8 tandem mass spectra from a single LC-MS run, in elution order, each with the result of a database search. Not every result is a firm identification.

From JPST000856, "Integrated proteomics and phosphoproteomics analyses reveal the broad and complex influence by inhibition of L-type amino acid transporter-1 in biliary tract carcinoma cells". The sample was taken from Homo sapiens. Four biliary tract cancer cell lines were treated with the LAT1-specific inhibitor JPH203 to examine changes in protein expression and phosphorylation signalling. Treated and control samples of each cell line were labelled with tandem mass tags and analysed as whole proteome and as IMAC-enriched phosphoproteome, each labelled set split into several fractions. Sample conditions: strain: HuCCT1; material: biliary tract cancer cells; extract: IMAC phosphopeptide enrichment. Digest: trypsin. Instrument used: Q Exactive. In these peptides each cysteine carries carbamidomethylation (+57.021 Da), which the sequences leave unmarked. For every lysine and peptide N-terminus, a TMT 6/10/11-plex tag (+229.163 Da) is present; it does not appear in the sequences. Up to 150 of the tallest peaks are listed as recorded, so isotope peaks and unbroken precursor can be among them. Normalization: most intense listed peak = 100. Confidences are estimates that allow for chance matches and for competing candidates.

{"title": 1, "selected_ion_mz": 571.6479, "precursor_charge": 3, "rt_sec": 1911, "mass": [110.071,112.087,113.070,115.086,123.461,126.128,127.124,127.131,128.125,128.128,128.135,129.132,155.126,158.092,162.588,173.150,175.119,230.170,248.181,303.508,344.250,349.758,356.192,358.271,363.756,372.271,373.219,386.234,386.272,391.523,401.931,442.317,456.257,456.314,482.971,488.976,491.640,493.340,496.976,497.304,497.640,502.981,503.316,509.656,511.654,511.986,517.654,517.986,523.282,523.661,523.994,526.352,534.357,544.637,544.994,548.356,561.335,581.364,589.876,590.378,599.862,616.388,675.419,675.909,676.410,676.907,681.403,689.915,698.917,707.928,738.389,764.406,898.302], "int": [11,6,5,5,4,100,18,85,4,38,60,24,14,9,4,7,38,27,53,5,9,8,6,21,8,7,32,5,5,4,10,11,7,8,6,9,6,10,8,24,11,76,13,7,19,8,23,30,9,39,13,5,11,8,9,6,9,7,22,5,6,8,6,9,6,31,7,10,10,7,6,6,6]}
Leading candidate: RKPAM(+15.99)TT(+79.97)PTR
Estimated confidence: very likely
Monoisotopic mass: 1711.9210 Da | Mass error: +0.5 ppm | Share of listed intensity explained: 41% | Protein: Protein SCAF11 (SCAF11, Q99590)
Matched peaks:
ion	m/z
reporter ion	126.128
reporter ion	127.131
reporter ion	128.135
reporter ion	128.128
y1	175.119
y3	373.219
cleaved tag	230.170
reporter ion	129.132
reporter ion	127.124
y1-NH3	158.092
b4 2+	456.314
b2-NH3 2+	363.756
b2 2+	372.271
y4-H3PO4	456.257
imm(R-NH3)	112.087
y3-NH3	356.192
b1	386.272
reporter ion	128.125

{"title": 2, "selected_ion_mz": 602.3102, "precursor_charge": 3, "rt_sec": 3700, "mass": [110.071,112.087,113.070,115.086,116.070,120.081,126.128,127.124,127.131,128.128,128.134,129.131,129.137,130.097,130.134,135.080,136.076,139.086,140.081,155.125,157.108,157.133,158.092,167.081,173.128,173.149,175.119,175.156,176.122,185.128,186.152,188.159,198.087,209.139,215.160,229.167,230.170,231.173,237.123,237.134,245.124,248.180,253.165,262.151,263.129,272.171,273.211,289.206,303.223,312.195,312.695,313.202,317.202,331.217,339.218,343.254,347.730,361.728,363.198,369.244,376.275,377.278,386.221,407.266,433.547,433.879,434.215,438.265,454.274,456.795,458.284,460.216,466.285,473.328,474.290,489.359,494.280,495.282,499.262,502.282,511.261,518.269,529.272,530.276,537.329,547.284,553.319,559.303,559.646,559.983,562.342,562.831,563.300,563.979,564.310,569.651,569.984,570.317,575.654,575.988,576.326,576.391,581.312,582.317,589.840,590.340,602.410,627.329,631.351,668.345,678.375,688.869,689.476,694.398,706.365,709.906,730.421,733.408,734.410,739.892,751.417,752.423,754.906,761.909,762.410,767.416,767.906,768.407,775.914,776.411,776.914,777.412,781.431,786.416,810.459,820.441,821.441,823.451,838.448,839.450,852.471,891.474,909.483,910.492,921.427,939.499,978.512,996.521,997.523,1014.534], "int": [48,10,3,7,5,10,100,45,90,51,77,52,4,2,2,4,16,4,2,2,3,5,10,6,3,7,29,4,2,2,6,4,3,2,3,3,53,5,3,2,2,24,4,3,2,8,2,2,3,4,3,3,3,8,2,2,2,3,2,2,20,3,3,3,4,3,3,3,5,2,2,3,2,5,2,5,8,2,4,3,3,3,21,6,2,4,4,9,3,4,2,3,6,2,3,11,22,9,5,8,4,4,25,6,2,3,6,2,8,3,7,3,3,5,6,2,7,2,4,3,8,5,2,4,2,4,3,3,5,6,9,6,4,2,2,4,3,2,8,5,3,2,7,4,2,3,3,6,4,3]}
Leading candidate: TYSLGSALRPS(+79.97)TSR
Estimated confidence: toss-up
Next best: TYSLGSALRPST(+79.97)SR - long shot; TYSLGSALRPSTS(+79.97)R - long shot
Positional isomers that this scan does not fully resolve.
Protein: Vimentin (VIM, P08670)
Matched peaks (top candidate):
ion	m/z
reporter ion	126.128
reporter ion	127.131
reporter ion	128.134
cleaved tag	230.170
reporter ion	129.131
reporter ion	128.128
reporter ion	127.124
y1	175.119
b3	581.312
precursor-H3PO4 3+ iso1	569.984
y5-H3PO4	529.272
imm(Y)	136.076
precursor-H3PO4 3+	569.651
y1-NH3	158.092
imm(R-NH3)	112.087
precursor-H3PO4 3+ iso2	570.317
b5	751.417
b2	494.280
b1	331.217
b6	838.448
b7	909.483
b3-H2O	563.300
b3 iso1	582.317
y5-H3PO4 iso1	530.276
b4	694.398
b5 iso1	752.423
cleaved tag iso1	231.173
b6 iso1	839.450
a3	553.319
b7 iso1	910.492
reporter ion	129.137
b6-H2O	820.441
a1	303.223
b6-H2O iso1	821.441
y13-H3PO4 2+	688.869
y2	262.151
b9 2+ iso1	590.340
y1-H2O	157.108
reporter ion	130.134
y3	363.198
b7-H2O	891.474
b5-H2O	733.408
a6	810.459
a2	466.285
y2-NH3	245.124
y1 iso1	176.122
b2 iso1	495.282
b9 2+	589.840

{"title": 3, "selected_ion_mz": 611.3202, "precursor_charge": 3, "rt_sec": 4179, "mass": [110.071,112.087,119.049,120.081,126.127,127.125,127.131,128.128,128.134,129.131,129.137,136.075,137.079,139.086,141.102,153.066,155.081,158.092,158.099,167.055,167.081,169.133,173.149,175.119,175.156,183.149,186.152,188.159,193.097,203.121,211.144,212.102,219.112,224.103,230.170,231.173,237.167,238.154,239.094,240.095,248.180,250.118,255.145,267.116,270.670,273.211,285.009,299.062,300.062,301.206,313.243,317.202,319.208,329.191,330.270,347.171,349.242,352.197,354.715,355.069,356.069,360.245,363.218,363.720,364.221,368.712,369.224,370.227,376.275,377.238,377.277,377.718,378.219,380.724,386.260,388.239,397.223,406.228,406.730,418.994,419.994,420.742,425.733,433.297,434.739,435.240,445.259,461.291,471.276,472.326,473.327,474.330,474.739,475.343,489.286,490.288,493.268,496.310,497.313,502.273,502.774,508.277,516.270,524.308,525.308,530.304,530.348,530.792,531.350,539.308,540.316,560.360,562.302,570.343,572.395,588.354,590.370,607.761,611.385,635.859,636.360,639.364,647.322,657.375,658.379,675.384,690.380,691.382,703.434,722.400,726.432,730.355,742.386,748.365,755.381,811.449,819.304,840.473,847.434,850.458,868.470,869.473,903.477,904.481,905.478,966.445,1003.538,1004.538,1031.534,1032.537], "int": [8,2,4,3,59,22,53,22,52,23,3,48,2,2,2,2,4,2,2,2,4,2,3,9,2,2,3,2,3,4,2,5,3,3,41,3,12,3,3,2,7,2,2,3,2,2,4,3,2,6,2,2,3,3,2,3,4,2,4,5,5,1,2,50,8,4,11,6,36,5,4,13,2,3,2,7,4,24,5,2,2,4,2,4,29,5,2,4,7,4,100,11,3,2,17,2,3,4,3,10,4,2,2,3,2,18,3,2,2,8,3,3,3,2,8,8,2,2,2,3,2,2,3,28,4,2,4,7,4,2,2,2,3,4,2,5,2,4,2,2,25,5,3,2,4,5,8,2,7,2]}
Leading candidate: ASTVS(+79.97)PGGYMVPK
Estimated confidence: near certain
Monoisotopic mass: 1830.9357 Da | Mass error: +1.7 ppm | Share of listed intensity explained: 58% | Protein: Transcription factor Gibbin (AHDC1, Q5TGY3)
Matched peaks:
ion	m/z
y2	473.327
reporter ion	126.127
reporter ion	127.131
reporter ion	128.134
imm(Y)	136.075
cleaved tag	230.170
y1	376.275
b5-H3PO4	657.375
b8-H3PO4	868.470
reporter ion	129.131
reporter ion	128.128
reporter ion	127.125
b3	489.286
y2 2+	237.167
y2 iso1	474.330
y3	572.395
b4	588.354
b3-H2O	471.276
b2	388.239
b9-H3PO4	1031.534
b1	301.206
b7-H3PO4	811.449
b8-H3PO4 iso1	869.473
b8	966.445
internal PGG	212.102
y4	703.434
a3	461.291
y1 iso1	377.277
b5-H3PO4 iso1	658.379
internal PG	155.081
a4	560.360
reporter ion	129.137
cleaved tag iso1	231.173
a1	273.211
b9-H3PO4 iso1	1032.537
b4-H2O	570.343
y8-NH3 2+	530.792
imm(Y) iso1	137.079
b3 iso1	490.288
a2	360.245

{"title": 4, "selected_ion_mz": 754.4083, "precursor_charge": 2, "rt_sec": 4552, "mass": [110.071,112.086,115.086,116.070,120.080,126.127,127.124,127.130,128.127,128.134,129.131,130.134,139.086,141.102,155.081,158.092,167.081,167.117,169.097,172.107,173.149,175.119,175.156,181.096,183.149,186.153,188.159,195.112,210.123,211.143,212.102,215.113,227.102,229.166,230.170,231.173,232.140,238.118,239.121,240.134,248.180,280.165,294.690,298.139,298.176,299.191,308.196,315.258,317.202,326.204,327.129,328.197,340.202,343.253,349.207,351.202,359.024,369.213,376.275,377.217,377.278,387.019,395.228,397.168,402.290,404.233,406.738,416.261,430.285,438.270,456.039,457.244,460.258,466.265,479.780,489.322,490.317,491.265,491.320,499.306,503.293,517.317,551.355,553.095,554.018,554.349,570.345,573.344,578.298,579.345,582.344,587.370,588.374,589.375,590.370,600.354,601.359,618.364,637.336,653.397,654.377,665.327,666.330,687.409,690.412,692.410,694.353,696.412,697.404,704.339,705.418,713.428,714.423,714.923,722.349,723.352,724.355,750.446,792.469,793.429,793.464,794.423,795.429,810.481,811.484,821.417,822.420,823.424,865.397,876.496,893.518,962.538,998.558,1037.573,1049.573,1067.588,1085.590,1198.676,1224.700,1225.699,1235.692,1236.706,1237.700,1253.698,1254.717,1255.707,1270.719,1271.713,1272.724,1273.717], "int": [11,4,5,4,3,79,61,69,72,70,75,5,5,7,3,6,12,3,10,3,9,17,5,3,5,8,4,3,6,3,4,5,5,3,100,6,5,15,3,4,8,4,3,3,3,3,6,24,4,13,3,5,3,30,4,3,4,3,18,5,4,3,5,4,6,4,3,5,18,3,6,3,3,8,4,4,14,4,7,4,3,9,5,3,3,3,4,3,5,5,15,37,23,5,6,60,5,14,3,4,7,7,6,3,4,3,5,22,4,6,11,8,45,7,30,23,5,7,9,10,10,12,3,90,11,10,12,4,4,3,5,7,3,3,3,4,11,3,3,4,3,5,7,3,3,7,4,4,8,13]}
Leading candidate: LSST(+79.97)PPLSALGR
Estimated confidence: near certain
Monoisotopic mass: 1506.8010 Da | Mass error: +0.7 ppm | Share of listed intensity explained: 55% | Protein: Integrator complex subunit 1 (INTS1, Q8N201)
Matched peaks:
ion	m/z
cleaved tag	230.170
y8	810.481
reporter ion	126.127
reporter ion	129.131
reporter ion	128.127
reporter ion	128.134
reporter ion	127.130
reporter ion	127.124
b4-H3PO4	600.354
b1	343.253
a1	315.258
b2	430.285
y1	175.119
precursor-H3PO4 2+	705.418
y8 iso1	811.484
y8-H2O	792.469
b3	517.317
y7	713.428
internal PPLSA	466.265
a2	402.290
cleaved tag iso1	231.173
y1-NH3	158.092
internal PPL	308.196
y2-NH3	215.113
internal PPLSAL	579.345
y4	416.261
y9-H3PO4	893.518
internal PPLS	395.228
b4-H3PO4 iso1	601.359
y2	232.140
y3-NH3	328.197
reporter ion	130.134
y11-H3PO4	1067.588
b3-H2O	499.306
a3	489.322
imm(R-NH3)	112.086
internal PLS-H2O	280.165
b5-H3PO4	697.404
y5	503.293
internal PLSA	369.213
internal PLS	298.176

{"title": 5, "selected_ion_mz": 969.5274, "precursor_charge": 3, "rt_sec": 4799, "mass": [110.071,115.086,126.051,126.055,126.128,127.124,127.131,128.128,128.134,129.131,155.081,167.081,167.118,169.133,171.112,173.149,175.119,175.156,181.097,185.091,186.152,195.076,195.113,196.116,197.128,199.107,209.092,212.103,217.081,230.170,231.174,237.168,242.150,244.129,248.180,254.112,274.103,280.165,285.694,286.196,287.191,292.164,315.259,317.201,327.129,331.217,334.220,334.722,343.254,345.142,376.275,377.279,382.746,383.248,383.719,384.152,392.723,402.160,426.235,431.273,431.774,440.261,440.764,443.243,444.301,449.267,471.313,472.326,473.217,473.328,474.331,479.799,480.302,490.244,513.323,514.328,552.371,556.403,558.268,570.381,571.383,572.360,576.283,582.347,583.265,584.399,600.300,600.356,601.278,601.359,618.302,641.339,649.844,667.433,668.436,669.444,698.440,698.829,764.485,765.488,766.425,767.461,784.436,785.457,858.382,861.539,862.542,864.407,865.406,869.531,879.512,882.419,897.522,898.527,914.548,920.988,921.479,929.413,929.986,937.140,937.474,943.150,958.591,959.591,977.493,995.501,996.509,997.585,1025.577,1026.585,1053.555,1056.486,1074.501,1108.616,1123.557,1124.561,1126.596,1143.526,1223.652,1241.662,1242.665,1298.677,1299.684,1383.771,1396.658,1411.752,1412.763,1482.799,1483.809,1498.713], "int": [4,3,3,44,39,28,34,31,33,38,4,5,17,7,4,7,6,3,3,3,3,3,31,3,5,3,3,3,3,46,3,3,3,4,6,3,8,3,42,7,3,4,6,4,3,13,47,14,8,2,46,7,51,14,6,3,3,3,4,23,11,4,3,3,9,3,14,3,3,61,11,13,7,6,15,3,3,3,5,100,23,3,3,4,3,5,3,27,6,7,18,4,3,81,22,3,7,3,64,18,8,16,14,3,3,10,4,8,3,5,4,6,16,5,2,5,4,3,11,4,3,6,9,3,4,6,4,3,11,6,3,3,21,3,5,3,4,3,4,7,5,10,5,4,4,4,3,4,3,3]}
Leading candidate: TLSS(+79.97)PSLQTDGIAATPVPPPPPPK
Estimated confidence: toss-up
Next best: TLS(+79.97)SPSLQTDGIAATPVPPPPPPK - toss-up
Positional isomers that this scan does not fully resolve.
Protein: Dedicator of cytokinesis protein 5 (DOCK5, Q9H7D0)
Matched peaks (top candidate):
ion	m/z
y3	570.381
y4	667.433
y5	764.485
y2	473.328
y5 2+	382.746
y4 2+	334.220
cleaved tag	230.170
y1	376.275
y3 2+	285.694
reporter ion	126.128
reporter ion	129.131
reporter ion	127.131
reporter ion	128.134
internal PP	195.113
reporter ion	128.128
reporter ion	127.124
b4-H3PO4	600.356
y3 iso1	571.383
y6 2+	431.273
y4 iso1	668.436
y5 iso1	765.488
internal PP-CO	167.118
b7-H3PO4	897.522
b3-H2O	513.323
y4 2+ iso1	334.722
b6-H3PO4	784.436
y5 2+ iso1	383.248
y7 2+	479.799
b1	331.217
y6 2+ iso1	431.774
b8-H3PO4	1025.577
y2 iso1	474.331
y6	861.539
b11-H3PO4	1298.677
b2	444.301
y7	958.591
internal TDG	274.103
b6-H2O	864.407
y3 2+ iso1	286.196
b10-H3PO4	1241.662
b4-H3PO4 iso1	601.359
y7 2+ iso1	480.302
internal PV-CO	169.133
y1 iso1	377.279
b7	995.501
b8-H3PO4 iso1	1026.585
b6	882.419
b7-H3PO4 iso1	898.527
b8	1123.557
b10-H3PO4 iso1	1242.665
internal PS-H2O	167.081
internal PV	197.128
b11-H3PO4 iso1	1299.684
y6 iso1	862.542
internal GI	171.112
b7 iso1	996.509
b11	1396.658
b13-H3PO4	1482.799
internal AAT	244.129
b7-H2O	977.493
b12-H3PO4	1411.752
internal PSLQ	426.235
internal PPP	292.164
b3-H2O iso1	514.328
y2 2+	237.168
internal PP iso1	196.116
internal LQ	242.150
b13-H3PO4 iso1	1483.809
internal PS	185.091
cleaved tag iso1	231.174
internal TP	199.107
internal TD	217.081
internal QTD-H2O	327.129
y4 iso2	669.444
internal QTDG	402.160
internal TP-H2O	181.097
y7 iso1	959.591
y3-H2O	552.371
b12-H3PO4 iso1	1412.763
b8 iso1	1124.561
b6-H2O iso1	865.406
internal QTD	345.142

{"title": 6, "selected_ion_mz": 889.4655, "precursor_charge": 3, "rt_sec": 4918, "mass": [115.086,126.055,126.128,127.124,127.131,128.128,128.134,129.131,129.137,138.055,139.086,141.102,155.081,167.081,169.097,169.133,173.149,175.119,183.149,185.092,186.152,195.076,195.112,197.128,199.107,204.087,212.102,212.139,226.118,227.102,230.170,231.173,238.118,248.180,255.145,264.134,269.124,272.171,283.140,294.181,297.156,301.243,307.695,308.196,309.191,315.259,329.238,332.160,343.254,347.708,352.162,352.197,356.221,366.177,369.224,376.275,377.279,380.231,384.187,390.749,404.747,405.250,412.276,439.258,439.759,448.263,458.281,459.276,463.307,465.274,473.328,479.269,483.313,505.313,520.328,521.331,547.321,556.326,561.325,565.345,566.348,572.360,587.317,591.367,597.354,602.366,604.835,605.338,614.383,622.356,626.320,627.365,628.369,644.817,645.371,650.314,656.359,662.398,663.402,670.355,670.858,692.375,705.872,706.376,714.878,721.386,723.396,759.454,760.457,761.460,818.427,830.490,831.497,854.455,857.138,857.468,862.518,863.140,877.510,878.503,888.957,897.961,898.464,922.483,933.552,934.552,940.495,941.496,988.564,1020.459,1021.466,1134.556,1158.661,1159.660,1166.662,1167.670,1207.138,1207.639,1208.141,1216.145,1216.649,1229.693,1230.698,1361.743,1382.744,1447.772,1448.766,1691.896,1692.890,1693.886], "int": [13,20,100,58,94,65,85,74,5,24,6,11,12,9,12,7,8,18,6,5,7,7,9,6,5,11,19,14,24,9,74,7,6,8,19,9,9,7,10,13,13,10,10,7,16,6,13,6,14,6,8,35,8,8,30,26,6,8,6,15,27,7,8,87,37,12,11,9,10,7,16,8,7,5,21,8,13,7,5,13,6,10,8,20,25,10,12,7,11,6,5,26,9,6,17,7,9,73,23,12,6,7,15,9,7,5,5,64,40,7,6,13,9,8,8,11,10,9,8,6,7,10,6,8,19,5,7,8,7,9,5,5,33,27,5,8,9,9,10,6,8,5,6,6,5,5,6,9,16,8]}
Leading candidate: VERPPS(+79.97)PFSMAPQASLPPVPPR
Estimated confidence: very likely
Next best: VERPPSPFS(+79.97)MAPQASLPPVPPR - long shot
Positional isomers that this scan does not fully resolve.
Monoisotopic mass: 2665.3654 Da | Mass error: +3.5 ppm | Share of listed intensity explained: 58% | Protein: E3 ubiquitin-protein ligase CBL (CBL, P22681)
Matched peaks (top candidate):
ion	m/z
reporter ion	126.128
reporter ion	127.131
b6-H3PO4 2+	439.258
reporter ion	128.134
reporter ion	129.131
cleaved tag	230.170
y6	662.398
reporter ion	128.128
reporter ion	127.124
b6-H3PO4 2+ iso1	439.759
y3-NH3	352.197
y11	1158.661
y3	369.224
y11 iso1	1159.660
b5 2+	404.747
b3-NH3	597.354
y6 iso1	663.402
y9	933.552
y2-NH3	255.145
y1	175.119
y6-NH3	645.371
y16 iso1	1692.890
b11-H3PO4 2+	705.872
b1	329.238
y5	565.345
internal APQ	297.156
internal PPV	294.181
b9-H3PO4 2+	604.835
b10-H3PO4 2+	670.355
b3	614.383
b2	458.281
y8	862.518
b3 2+	307.695
a1	301.243
y16	1691.896
b11-H3PO4 2+ iso1	706.376
y16 iso2	1693.886
b4 2+	356.221
b6-H3PO4	877.510
cleaved tag iso1	231.173
y2	272.171
b9-H3PO4 2+ iso1	605.338
b5 2+ iso1	405.250
internal LPP	308.196
y14 iso1	1448.766
b10-H3PO4 2+ iso1	670.858
b4-NH3 2+	347.708
y5 iso1	566.348
b9-H2O 2+	644.817
internal PQAS	384.187
internal PFS	332.160
b13-H3PO4 2+	818.427
y12 iso1	1230.698
y9 iso1	934.552
y14	1447.772
y12	1229.693
reporter ion	129.137

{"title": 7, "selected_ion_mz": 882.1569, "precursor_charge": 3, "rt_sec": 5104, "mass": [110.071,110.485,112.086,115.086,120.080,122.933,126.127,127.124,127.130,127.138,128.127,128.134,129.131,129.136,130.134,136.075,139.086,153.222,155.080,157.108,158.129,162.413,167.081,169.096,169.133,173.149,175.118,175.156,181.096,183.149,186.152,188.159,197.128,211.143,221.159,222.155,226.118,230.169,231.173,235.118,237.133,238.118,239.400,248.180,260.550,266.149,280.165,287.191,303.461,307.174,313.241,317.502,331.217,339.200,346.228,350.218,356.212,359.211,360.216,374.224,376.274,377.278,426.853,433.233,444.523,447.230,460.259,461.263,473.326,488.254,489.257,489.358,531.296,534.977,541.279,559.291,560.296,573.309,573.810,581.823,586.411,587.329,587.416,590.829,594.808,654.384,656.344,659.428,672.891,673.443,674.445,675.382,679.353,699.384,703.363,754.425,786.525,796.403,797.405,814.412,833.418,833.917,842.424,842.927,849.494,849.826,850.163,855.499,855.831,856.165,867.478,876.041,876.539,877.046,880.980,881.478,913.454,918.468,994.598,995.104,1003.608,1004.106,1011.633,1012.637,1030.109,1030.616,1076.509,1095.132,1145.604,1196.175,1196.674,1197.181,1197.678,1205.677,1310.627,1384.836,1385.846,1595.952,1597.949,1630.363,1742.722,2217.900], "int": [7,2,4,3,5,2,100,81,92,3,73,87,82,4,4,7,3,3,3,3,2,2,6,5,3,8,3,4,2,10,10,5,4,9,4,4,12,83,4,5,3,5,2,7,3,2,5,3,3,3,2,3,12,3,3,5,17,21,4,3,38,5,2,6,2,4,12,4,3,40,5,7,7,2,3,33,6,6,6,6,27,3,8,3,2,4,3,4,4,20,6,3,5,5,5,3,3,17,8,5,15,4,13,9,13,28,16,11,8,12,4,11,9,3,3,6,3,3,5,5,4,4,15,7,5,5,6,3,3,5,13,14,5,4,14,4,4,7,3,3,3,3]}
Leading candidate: EEAPAS(+79.97)PLRPLYPQISPLK
Estimated confidence: near certain
Monoisotopic mass: 2643.4443 Da | Mass error: +1.7 ppm | Share of listed intensity explained: 69% | Protein: Forkhead box protein K1 (FOXK1, P85037)
Matched peaks:
ion	m/z
reporter ion	126.127
reporter ion	127.130
reporter ion	128.134
cleaved tag	230.169
reporter ion	129.131
reporter ion	127.124
reporter ion	128.127
b2	488.254
y1	376.274
b3	559.291
precursor-H3PO4 3+ iso1	849.826
y3	586.411
b1	359.211
y4	673.443
b6-H3PO4	796.403
precursor-H3PO4 3+ iso2	850.163
y7	1011.633
precursor-H3PO4 3+	849.494
a2	460.259
a1	331.217
y13 2+	876.041
y13 2+ iso1	876.539
y3 iso1	587.416
b6-H3PO4 iso1	797.405
imm(Y)	136.075
a3	531.296
y7 iso1	1012.637
y2	489.358
y4 iso1	674.445
b9-H3PO4 2+	581.823
b3 iso1	560.296
b2 iso1	489.257
y1 iso1	377.278
y17-H3PO4 2+	1030.109
y17-H3PO4 2+ iso1	1030.616
b1 iso1	360.216
a2 iso1	461.263
imm(R-NH3)	112.086
reporter ion	130.134
y10 iso1	1385.846
y10	1384.836
reporter ion	129.136
cleaved tag iso1	231.173
b4	656.344
y5	786.525
y13 2+ iso2	877.046
internal PQI	339.200
b3-H2O	541.279
reporter ion	127.138

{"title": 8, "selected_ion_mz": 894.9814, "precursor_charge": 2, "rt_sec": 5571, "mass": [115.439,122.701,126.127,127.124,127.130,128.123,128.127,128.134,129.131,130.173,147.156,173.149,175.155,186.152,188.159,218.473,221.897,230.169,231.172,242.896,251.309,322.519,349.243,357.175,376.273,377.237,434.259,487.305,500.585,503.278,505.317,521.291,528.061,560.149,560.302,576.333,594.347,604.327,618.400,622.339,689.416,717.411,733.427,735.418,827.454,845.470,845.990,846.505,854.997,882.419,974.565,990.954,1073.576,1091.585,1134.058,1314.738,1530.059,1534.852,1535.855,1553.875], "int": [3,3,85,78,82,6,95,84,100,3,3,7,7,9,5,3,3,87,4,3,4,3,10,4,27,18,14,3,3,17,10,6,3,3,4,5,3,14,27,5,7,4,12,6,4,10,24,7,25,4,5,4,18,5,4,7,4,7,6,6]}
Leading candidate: FGST(+79.97)LQLDLEK
Estimated confidence: likely
Next best: FGS(+79.97)TLQLDLEK - long shot
Positional isomers that this scan does not fully resolve.
Protein: R3H and coiled-coil domain-containing protein 1 (R3HCC1, Q9Y3T6)
Matched peaks (top candidate):
ion	m/z
reporter ion	129.131
reporter ion	128.127
cleaved tag	230.169
reporter ion	126.127
reporter ion	128.134
reporter ion	127.130
reporter ion	127.124
y1	376.273
y3	618.400
precursor-H3PO4 2+	845.990
b1	377.237
b8-H3PO4	1073.576
b3-H2O	503.278
b4-H3PO4	604.327
b2	434.259
y4	733.427
a1	349.243
y2	505.317
b6-H3PO4	845.470
y10-H3PO4	1314.738
y5	846.505
reporter ion	128.123
b3	521.291
y6	974.565
b5-H3PO4	717.411
cleaved tag iso1	231.172
internal QLD	357.175
y2-H2O	487.305